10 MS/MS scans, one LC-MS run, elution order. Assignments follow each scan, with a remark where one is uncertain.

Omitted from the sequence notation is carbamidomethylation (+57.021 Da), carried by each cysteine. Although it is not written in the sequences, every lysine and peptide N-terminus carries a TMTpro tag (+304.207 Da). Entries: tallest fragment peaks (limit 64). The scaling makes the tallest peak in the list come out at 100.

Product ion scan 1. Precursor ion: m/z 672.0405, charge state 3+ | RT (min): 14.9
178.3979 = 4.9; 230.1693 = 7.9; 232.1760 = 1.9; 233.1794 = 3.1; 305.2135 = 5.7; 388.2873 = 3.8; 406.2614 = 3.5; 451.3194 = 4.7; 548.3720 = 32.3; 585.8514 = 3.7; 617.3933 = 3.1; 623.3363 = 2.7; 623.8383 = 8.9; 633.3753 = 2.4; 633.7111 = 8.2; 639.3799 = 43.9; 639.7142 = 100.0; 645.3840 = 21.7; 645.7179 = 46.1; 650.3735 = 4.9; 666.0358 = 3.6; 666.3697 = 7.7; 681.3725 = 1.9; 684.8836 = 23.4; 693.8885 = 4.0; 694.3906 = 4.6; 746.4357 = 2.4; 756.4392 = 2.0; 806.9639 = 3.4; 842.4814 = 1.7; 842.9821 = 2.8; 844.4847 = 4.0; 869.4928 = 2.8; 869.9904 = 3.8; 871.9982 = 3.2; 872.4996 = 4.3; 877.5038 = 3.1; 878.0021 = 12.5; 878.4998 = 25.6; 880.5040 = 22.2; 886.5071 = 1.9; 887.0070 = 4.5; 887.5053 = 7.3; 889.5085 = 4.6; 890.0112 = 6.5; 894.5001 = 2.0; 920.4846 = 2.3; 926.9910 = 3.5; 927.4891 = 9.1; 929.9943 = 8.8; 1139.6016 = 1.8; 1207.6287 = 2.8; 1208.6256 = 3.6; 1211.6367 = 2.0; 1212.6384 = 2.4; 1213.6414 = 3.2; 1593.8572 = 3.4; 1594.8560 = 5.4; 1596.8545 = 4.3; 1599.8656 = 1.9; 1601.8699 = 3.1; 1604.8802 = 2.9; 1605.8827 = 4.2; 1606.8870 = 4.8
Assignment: TSSTGKES[+79.9663]PK
Certainty: 0.99
Theoretical neutral mass: 2013.0965 Da
Explained intensity: 44%
Assigned peaks: 305.2135 = tag ion | 406.2614 = b1 | 451.3194 = y1 | 548.3720 = y2 | 585.8514 = b6++ | 617.3933 = y3-H3PO4 | 639.3799 = p-H3PO4+++ | 639.7142 = p-H3PO4+++ iso1 | 650.3735 = b7++ | 666.0358 = p-H2O+++ | 666.3697 = p-NH3+++ | 681.3725 = b4 | 684.8836 = b8-H3PO4++ | 746.4357 = y4-H3PO4

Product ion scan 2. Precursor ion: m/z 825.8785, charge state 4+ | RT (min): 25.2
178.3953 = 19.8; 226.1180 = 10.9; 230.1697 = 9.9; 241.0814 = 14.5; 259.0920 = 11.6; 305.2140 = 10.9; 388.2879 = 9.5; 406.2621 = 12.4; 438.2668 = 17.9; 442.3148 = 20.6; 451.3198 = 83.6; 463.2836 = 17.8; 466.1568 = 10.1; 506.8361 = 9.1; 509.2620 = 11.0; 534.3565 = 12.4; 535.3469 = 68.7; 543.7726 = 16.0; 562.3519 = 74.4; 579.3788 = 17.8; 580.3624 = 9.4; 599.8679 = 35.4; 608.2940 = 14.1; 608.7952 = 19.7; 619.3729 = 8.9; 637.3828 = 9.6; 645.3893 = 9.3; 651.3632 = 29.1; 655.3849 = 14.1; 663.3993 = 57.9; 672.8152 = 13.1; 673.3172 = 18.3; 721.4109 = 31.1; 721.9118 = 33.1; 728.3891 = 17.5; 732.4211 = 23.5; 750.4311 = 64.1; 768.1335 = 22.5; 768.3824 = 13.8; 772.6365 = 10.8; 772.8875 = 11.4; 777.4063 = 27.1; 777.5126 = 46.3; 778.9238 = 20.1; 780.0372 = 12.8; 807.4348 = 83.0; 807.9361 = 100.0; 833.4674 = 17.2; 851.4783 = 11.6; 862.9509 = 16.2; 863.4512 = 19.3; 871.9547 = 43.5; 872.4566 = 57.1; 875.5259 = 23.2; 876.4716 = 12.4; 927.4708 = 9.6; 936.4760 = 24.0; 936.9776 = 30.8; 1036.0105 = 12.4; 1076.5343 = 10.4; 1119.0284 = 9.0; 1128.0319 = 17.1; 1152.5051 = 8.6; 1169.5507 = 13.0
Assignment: TGVTSTS[+79.9663]DS[+79.9663]EEEGDDQEGEKK
Certainty: 0.95
Theoretical neutral mass: 3299.4789 Da
Explained intensity: 67%
Assigned peaks: 241.0814 = internal EE-H2O | 259.0920 = internal EE | 305.2140 = tag ion | 406.2621 = b1 | 442.3148 = y2++ | 451.3198 = y1 | 463.2836 = b2 | 506.8361 = y3++ | 534.3565 = a3 | 535.3469 = y4++ | 562.3519 = b3 | 599.8679 = y5++ | 619.3729 = internal GEK | 645.3893 = b4-H2O | 655.3849 = y6-NH3++ | 663.3993 = b4 | 721.4109 = y7++ | 721.9118 = y7++ iso1 | 732.4211 = b5-H2O | 750.4311 = b5 | 778.9238 = y8++ | 807.4348 = y9++ | 807.9361 = y9++ iso1 | 833.4674 = b6-H2O | 851.4783 = b6 | 862.9509 = y10-H2O++ | 863.4512 = y10-H2O++ iso1 | 871.9547 = y10++ | 872.4566 = y10++ iso1 | 927.4708 = y11-H2O++ | 936.4760 = y11++ | 936.9776 = y11++ iso1

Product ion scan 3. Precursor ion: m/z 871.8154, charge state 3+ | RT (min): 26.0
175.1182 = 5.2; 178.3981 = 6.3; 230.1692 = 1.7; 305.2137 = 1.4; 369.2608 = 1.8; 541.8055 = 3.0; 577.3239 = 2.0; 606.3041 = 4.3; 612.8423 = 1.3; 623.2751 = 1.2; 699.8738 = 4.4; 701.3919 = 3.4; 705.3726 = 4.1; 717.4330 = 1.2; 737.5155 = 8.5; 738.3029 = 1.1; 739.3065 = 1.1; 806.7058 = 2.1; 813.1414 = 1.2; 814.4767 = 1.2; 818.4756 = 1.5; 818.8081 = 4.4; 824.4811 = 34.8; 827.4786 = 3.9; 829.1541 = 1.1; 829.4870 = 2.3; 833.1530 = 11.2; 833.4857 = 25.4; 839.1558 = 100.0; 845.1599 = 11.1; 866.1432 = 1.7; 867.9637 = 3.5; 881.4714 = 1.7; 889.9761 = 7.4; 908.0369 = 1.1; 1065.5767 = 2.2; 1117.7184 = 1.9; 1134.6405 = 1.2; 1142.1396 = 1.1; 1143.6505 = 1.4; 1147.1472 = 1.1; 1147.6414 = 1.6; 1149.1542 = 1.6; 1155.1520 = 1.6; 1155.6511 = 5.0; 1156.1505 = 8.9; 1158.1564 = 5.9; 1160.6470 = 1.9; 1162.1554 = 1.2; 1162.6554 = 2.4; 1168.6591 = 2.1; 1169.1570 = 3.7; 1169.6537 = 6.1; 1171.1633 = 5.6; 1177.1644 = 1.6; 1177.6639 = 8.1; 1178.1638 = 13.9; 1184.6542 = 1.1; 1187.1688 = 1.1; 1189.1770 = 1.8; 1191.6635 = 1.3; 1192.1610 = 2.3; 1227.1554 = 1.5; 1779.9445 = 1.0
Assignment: KPLTS[+79.9663]SSAAPQRPISTQR
Certainty: 0.60
Could also be: KPLT[+79.9663]SSSAAPQRPISTQR - 0.20; KPLTSSS[+79.9663]AAPQRPISTQR - 0.05; something else - 0.15
Assigned peaks for the leading candidate: 175.1182 = y1 | 305.2137 = tag ion | 369.2608 = b1++ | 541.8055 = y9++ | 577.3239 = y10++ | 612.8423 = y11++ | 699.8738 = y13++ | 701.3919 = y6 | 717.4330 = b9-H3PO4++ | 737.5155 = b1 | 839.1558 = p-H3PO4+++ | 866.1432 = p-NH3+++ | 889.9761 = y17-H3PO4++ | 908.0369 = b12-H3PO4++ | 1065.5767 = y9-NH3 | 1117.7184 = b5-H3PO4

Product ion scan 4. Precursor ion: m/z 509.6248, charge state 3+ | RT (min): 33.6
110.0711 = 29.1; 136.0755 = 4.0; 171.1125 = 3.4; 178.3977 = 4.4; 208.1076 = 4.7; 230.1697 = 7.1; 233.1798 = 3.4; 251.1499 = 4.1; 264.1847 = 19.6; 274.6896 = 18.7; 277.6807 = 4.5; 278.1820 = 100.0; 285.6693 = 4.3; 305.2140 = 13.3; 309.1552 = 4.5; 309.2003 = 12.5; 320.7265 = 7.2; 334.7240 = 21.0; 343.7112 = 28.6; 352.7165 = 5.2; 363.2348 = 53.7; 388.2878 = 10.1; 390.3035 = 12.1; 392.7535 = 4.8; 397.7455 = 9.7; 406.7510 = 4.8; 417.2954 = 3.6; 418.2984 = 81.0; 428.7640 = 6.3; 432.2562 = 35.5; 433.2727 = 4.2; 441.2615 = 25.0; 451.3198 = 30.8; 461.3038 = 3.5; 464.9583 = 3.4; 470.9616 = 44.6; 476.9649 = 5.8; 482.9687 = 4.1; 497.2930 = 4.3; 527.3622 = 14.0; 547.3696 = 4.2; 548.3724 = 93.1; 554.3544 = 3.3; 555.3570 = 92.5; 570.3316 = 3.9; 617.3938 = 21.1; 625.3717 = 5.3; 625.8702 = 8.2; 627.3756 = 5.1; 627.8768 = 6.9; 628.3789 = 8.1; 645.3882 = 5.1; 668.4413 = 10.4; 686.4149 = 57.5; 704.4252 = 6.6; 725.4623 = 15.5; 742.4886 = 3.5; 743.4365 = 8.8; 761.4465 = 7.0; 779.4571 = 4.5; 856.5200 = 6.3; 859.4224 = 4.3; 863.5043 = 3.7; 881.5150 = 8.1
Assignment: IHLGSS[+79.9663]PK
Certainty: 0.99
Theoretical neutral mass: 1525.8515 Da
Explained intensity: 67%
Assigned peaks: 110.0711 = imm(H) | 171.1125 = internal LG | 251.1499 = internal HL | 274.6896 = y2++ | 278.1820 = b2++ | 305.2140 = tag ion | 309.2003 = y3-H3PO4++ | 334.7240 = b3++ | 352.7165 = y4-H3PO4++ | 363.2348 = b4++ | 390.3035 = a1 | 397.7455 = b5-H2O++ | 406.7510 = b5++ | 418.2984 = b1 | 441.2615 = b6-H3PO4++ | 451.3198 = y1 | 476.9649 = p-H3PO4+++ | 527.3622 = a2 | 548.3724 = y2 | 555.3570 = b2 | 617.3938 = y3-H3PO4 | 668.4413 = b3 | 704.4252 = y4-H3PO4 | 725.4623 = b4 | 761.4465 = y5-H3PO4 | 859.4224 = y5 | 881.5150 = b6-H3PO4

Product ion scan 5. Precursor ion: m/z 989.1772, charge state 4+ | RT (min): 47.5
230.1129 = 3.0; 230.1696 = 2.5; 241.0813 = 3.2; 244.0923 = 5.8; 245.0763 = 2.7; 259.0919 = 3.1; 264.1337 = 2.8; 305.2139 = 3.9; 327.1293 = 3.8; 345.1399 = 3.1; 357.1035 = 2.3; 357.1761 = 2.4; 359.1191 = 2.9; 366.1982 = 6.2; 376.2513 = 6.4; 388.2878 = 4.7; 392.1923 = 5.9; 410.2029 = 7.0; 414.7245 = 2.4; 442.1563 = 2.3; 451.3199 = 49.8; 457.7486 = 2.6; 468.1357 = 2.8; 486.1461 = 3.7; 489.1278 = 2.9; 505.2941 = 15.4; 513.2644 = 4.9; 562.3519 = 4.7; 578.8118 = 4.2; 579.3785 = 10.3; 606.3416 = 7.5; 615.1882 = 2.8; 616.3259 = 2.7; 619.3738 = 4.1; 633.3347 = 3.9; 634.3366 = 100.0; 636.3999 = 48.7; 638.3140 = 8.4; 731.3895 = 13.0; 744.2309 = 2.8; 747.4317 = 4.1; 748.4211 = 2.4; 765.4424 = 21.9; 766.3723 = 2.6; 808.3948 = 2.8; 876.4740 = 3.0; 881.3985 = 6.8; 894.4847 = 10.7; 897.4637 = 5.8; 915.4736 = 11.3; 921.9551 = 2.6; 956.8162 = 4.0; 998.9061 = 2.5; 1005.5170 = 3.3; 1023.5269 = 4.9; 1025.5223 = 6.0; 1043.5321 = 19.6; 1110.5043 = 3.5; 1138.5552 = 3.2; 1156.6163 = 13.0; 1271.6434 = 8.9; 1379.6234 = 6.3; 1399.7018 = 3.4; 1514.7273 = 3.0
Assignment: AEEPPSQLDQDTQVQDM[+15.9949]DEGS[+79.9663]DDEEEGQK
Certainty: 0.98
Theoretical neutral mass: 3952.6814 Da
Explained intensity: 84%
Assigned peaks: 230.1129 = internal TQ | 241.0813 = internal EE-H2O | 244.0923 = internal DQ | 245.0763 = internal DE | 259.0919 = internal EE | 305.2139 = tag ion | 327.1293 = internal QDT-H2O | 345.1399 = internal QDT | 357.1761 = internal QLD | 359.1191 = internal DQD | 376.2513 = b1 | 410.2029 = internal PPSQ | 451.3199 = y1 | 505.2941 = b2 | 562.3519 = y2-NH3 | 579.3785 = y2 | 606.3416 = a3 | 616.3259 = b3-H2O | 619.3738 = y3-NH3 | 634.3366 = b3 | 636.3999 = y3 | 638.3140 = internal PPSQLD | 731.3895 = b4 | 747.4317 = y4-H2O | 748.4211 = y4-NH3 | 765.4424 = y4 | 876.4740 = y5-H2O | 894.4847 = y5 | 897.4637 = b6-H2O | 915.4736 = b6 | 1005.5170 = y6-H2O | 1023.5269 = y6 | 1025.5223 = b7-H2O | 1043.5321 = b7 | 1138.5552 = y7 | 1156.6163 = b8 | 1271.6434 = b9 | 1379.6234 = y10-H3PO4 | 1399.7018 = b10 | 1514.7273 = b11

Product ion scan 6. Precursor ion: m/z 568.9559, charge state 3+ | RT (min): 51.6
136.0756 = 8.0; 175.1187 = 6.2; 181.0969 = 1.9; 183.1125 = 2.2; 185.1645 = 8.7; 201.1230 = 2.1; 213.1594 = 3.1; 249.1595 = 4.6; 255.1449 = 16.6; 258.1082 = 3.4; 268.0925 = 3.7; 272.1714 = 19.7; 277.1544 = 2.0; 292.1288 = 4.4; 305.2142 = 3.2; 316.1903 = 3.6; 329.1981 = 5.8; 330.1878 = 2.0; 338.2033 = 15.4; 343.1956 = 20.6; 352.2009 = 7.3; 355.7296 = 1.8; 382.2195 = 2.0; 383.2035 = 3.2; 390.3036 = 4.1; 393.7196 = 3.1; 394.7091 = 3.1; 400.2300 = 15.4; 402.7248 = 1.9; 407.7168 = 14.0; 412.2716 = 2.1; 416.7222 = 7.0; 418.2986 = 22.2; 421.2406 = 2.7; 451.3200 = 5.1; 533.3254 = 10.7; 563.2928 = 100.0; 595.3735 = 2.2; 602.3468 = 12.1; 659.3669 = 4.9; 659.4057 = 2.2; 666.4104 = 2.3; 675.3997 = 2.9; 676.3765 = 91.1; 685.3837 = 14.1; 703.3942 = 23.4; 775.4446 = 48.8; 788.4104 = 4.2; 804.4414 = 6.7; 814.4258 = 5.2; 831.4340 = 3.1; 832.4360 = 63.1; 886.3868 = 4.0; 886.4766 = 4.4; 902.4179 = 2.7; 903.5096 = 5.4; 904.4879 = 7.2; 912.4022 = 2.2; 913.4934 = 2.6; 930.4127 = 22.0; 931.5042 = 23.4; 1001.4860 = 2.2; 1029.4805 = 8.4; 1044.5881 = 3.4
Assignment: IDS[+79.9663]TEVIYQPR
Certainty: 0.98
Theoretical neutral mass: 1703.8456 Da
Explained intensity: 77%
Assigned peaks: 136.0756 = imm(Y) | 175.1187 = y1 | 185.1645 = internal VI-CO | 213.1594 = internal VI | 249.1595 = internal IY-CO | 255.1449 = y2-NH3 | 272.1714 = y2 | 277.1544 = internal IY | 292.1288 = internal YQ | 305.2142 = tag ion | 382.2195 = y3-H2O | 383.2035 = y3-NH3 | 390.3036 = a1 | 400.2300 = y3 | 418.2986 = b1 | 533.3254 = b2 | 563.2928 = y4 | 602.3468 = b3-H3PO4 | 676.3765 = y5 | 703.3942 = b4-H3PO4 | 775.4446 = y6 | 832.4360 = b5-H3PO4 | 886.4766 = y7-H2O | 902.4179 = a5 | 904.4879 = y7 | 912.4022 = b5-H2O | 930.4127 = b5 | 931.5042 = b6-H3PO4 | 1001.4860 = a6 | 1029.4805 = b6 | 1044.5881 = b7-H3PO4

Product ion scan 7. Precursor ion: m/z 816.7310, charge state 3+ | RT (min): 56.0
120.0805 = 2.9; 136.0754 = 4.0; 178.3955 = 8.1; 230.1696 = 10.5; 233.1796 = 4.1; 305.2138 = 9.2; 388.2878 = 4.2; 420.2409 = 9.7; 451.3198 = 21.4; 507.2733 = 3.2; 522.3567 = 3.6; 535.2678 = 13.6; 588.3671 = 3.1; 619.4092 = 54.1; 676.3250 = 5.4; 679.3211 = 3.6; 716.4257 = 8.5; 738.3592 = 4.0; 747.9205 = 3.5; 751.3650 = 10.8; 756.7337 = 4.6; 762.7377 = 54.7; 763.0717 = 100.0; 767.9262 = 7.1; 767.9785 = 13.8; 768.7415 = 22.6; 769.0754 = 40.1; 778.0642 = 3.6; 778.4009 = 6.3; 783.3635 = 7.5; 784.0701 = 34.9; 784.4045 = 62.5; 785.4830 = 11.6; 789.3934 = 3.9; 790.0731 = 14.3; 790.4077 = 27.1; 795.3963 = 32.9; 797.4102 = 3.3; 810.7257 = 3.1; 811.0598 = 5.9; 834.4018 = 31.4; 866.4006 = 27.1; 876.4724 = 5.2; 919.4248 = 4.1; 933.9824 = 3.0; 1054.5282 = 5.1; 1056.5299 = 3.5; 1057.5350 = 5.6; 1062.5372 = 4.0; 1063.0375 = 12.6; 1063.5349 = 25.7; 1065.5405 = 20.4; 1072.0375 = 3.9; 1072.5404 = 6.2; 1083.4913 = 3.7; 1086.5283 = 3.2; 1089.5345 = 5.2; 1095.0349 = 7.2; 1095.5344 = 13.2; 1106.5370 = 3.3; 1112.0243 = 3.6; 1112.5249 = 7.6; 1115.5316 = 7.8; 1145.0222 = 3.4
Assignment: DDGSSM[+15.9949]SFYVRPS[+79.9663]PAK
Certainty: 0.85
Could also be: something else - 0.15
Theoretical neutral mass: 2447.1689 Da
Explained intensity: 36%
Assigned peaks: 120.0805 = imm(F) | 136.0754 = imm(Y) | 305.2138 = tag ion | 420.2409 = b1 | 451.3198 = y1 | 507.2733 = a2 | 522.3567 = y2 | 535.2678 = b2 | 619.4092 = y3 | 679.3211 = b4 | 783.3635 = b11++ | 784.0701 = p-H3PO4+++ | 784.4045 = p-H3PO4+++ iso1 | 785.4830 = y5-H3PO4 | 795.3963 = p-CH4SO+++ | 810.7257 = p-H2O+++ | 811.0598 = p-NH3+++ | 866.4006 = b13-H3PO4++ | 1083.4913 = b8-CH4SO

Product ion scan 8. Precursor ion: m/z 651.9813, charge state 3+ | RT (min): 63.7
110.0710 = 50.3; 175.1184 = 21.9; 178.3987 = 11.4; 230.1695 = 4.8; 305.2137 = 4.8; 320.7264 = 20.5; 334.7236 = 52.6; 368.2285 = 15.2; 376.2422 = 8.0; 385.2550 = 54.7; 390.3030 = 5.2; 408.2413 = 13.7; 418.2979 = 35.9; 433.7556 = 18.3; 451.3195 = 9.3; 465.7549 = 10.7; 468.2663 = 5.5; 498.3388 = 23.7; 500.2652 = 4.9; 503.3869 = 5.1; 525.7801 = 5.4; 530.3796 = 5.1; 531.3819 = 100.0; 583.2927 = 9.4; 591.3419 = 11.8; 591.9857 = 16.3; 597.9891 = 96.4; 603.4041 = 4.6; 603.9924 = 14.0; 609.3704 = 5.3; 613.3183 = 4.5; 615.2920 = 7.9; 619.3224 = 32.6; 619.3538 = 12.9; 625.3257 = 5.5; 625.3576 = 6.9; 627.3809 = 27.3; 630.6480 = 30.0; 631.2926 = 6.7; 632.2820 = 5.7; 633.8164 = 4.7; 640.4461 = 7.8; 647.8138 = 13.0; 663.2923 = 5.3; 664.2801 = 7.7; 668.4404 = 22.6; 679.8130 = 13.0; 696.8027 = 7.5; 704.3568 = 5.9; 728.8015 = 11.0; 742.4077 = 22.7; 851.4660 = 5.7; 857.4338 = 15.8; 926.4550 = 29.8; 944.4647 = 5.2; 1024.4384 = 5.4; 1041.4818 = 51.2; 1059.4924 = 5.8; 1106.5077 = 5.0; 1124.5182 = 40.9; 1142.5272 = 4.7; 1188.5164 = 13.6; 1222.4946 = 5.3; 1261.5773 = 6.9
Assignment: LLHM[+15.9949]DS[+79.9663]DDEIPIR
Certainty: 0.99
Theoretical neutral mass: 1952.9239 Da
Explained intensity: 65%
Assigned peaks: 110.0710 = imm(H) | 175.1184 = y1 | 305.2137 = tag ion | 334.7236 = b3++ | 368.2285 = y3-NH3 | 385.2550 = y3 | 390.3030 = a1 | 408.2413 = b4++ | 418.2979 = b1 | 465.7549 = b5++ | 498.3388 = y4 | 500.2652 = b6-H3PO4++ | 503.3869 = a2 | 531.3819 = b2 | 609.3704 = y5-H2O | 615.2920 = b8-H3PO4++ | 619.3224 = p-H3PO4+++ | 627.3809 = y5 | 630.6480 = p-CH4SO+++ | 640.4461 = a3 | 663.2923 = y11-H3PO4++ | 664.2801 = b8++ | 668.4404 = b3 | 679.8130 = b9-H3PO4++ | 728.8015 = b9++ | 742.4077 = y6 | 857.4338 = y7 | 926.4550 = y8-H3PO4 | 1024.4384 = y8 | 1041.4818 = y9-H3PO4 | 1188.5164 = y10-H3PO4 | 1222.4946 = y10-CH4SO

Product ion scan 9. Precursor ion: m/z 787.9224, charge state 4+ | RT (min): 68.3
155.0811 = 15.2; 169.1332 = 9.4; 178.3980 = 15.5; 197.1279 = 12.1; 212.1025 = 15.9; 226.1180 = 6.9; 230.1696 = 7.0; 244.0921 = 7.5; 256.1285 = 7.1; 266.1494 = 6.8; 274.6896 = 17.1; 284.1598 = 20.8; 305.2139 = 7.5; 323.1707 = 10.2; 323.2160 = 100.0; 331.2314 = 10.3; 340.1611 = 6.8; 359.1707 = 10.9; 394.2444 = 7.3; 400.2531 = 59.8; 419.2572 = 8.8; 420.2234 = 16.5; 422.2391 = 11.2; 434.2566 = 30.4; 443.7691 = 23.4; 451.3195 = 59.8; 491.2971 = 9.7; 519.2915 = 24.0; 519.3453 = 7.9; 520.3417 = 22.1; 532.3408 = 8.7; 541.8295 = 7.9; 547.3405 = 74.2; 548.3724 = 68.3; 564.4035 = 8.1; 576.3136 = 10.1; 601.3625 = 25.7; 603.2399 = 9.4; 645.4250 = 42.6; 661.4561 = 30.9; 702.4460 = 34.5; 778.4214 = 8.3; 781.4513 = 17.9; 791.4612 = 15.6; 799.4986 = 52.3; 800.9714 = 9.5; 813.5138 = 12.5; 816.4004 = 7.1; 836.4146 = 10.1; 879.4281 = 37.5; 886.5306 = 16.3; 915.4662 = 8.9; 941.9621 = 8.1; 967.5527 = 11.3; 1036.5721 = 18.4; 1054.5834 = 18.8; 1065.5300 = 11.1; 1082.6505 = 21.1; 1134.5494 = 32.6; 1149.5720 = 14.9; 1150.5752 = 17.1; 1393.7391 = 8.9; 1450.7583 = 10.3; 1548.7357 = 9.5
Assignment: NLS[+79.9663]PTPASPNQGPPPQVPVSPGPPK
Certainty: 0.98
Theoretical neutral mass: 3147.6615 Da
Explained intensity: 68%
Assigned peaks: 155.0811 = internal GP | 169.1332 = internal VP-CO | 197.1279 = internal VP | 212.1025 = internal PN | 226.1180 = internal PQ | 256.1285 = internal PAS | 266.1494 = internal PVS-H2O | 274.6896 = y2++ | 284.1598 = internal PVS | 305.2139 = tag ion | 323.1707 = internal PPQ | 323.2160 = y3++ | 340.1611 = internal PNQ | 400.2531 = y5++ | 419.2572 = b1 | 420.2234 = internal PPPQ | 422.2391 = internal PPQV | 443.7691 = y6++ | 451.3195 = y1 | 519.2915 = internal PPPQV | 532.3408 = b2 | 541.8295 = y8++ | 548.3724 = y2 | 601.3625 = b3-H3PO4 | 645.4250 = y3 | 702.4460 = y4 | 799.4986 = y5 | 800.9714 = y13++ | 879.4281 = b5-H2O | 886.5306 = y6 | 967.5527 = b7-H3PO4 | 1054.5834 = b8-H3PO4 | 1065.5300 = b7 | 1082.6505 = y8 | 1134.5494 = b8-H2O | 1393.7391 = b11-H3PO4 | 1450.7583 = b12-H3PO4 | 1548.7357 = b12

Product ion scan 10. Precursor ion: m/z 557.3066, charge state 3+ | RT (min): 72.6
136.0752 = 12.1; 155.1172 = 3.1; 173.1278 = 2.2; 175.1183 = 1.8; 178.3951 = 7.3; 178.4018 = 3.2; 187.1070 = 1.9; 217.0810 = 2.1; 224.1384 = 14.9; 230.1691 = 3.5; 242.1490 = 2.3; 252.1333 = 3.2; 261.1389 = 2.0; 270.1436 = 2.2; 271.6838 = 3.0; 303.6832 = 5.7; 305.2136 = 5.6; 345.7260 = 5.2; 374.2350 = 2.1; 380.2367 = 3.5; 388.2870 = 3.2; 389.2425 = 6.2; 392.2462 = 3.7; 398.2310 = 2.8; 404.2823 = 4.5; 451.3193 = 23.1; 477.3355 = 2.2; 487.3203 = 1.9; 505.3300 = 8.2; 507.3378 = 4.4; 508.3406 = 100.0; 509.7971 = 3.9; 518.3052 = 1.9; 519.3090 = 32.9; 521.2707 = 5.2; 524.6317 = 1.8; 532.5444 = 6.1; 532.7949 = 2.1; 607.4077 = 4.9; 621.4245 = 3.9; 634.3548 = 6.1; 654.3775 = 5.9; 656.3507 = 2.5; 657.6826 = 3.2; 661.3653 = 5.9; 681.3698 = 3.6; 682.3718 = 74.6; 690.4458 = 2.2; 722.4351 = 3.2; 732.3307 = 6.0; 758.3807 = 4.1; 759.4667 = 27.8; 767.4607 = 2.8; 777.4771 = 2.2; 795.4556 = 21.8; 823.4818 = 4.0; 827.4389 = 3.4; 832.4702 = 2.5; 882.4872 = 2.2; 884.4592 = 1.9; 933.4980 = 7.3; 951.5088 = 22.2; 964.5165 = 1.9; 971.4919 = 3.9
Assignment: VDYLSS[+79.9663]LGK
Certainty: 0.98
Theoretical neutral mass: 1668.8985 Da
Explained intensity: 62%
Assigned peaks: 136.0752 = imm(Y) | 305.2136 = tag ion | 345.7260 = y4-H3PO4++ | 389.2425 = y5-H3PO4++ | 404.2823 = b1 | 451.3193 = y1 | 508.3406 = y2 | 519.3090 = b2 | 621.4245 = y3 | 654.3775 = a3 | 682.3718 = b3 | 690.4458 = y4-H3PO4 | 767.4607 = a4 | 777.4771 = y5-H3PO4 | 795.4556 = b4 | 882.4872 = b5 | 951.5088 = b6-H3PO4

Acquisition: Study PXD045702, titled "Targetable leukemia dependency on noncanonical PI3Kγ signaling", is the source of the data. The specimen is from Homo sapiens. Sample conditions: extract: phosphopeptide enrichment (Fe-NTA). The protein sample was treated with trypsin for digestion. Fragmentation by HCD; spectra measured on Orbitrap Fusion Lumos.